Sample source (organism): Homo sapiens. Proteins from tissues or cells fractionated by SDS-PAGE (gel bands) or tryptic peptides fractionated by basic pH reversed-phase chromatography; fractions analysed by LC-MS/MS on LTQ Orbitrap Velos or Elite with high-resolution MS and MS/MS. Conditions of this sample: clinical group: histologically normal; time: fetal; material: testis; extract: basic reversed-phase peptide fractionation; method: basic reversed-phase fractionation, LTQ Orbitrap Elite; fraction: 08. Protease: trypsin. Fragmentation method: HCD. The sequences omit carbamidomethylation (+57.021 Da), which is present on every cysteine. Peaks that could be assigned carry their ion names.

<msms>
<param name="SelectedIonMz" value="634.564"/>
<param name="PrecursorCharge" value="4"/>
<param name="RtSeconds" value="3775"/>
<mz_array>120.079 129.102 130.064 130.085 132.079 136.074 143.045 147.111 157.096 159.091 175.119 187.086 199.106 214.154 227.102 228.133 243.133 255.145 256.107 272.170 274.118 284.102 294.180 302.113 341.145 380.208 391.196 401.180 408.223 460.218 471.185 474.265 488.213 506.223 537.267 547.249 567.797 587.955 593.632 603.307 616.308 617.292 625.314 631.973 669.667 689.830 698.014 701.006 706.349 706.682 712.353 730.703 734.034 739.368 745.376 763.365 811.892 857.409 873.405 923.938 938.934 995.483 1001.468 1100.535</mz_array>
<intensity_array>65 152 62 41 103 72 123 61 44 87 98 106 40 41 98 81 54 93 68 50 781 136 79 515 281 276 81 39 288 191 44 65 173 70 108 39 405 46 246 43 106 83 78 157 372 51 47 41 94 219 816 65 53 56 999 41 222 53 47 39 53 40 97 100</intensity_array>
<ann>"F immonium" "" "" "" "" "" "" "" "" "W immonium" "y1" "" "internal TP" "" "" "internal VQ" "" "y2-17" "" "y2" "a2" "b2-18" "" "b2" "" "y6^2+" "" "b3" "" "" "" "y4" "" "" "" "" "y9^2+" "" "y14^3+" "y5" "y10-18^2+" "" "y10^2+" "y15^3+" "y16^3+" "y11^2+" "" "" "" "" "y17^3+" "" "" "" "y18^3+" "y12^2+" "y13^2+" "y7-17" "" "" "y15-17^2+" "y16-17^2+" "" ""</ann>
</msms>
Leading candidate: DWVQLDRPFEDFIDRETTPR
ID confidence: near certain, 99%
Elemental formula: C113H167N31O36 | Calculated mass: 2534.2190 Da | Matched intensity: 64% | Bonds covered: 15 of 19 | From protein: Phospholipase D2 (PLD2, O14939) | Location: 518-537 | Taxon: Homo sapiens